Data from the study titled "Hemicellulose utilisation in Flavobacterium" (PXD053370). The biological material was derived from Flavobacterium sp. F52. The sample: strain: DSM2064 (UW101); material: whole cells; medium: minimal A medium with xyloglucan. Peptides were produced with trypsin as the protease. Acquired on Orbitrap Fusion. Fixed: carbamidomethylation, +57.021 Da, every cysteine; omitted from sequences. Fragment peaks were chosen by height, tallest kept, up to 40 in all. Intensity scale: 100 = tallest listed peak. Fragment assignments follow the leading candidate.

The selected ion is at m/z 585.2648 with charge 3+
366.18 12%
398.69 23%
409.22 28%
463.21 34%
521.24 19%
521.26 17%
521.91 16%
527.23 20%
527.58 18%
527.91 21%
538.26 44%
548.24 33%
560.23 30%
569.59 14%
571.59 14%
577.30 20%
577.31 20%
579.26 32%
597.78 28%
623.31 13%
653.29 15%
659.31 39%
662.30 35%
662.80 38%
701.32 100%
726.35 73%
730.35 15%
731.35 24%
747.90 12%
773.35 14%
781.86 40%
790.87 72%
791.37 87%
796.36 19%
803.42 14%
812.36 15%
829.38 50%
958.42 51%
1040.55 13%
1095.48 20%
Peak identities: 409.22: y(3); 538.26: y(4); 701.32: y(5); 829.38: y(6); 958.42: y(7); 1095.48: y(8); 548.24: y(8)++; 597.78: y(9)++; 662.30: y(10)++; 726.35: y(11)++; 790.87: y(12)++; 527.58: y(12)+++; 560.23: b(4); 659.31: b(5); 796.36: b(6); 398.69: b(6)++; 463.21: b(7)++; 527.23: b(8)++; 812.36: y(6)-NH3; 653.29: y(10)-H2O++; 781.86: y(12)-H2O++; 579.26: parent-H2O+++; 366.18: int EVH; 527.91: y(12)+++ 13C; 662.80: y(10)++ 13C; 791.37: y(12)++ 13C
Proposed sequence: [Acetyl]-MEKEVHEQYEYAR
Reliability: high, 99%
Mods: acetylation on the N-terminus; Elemental formula: C76H112N20O26S; Calculated mass: 1752.7777 Da; Share of listed intensity explained: 81%; Order not shown by the fragments: Y11-R13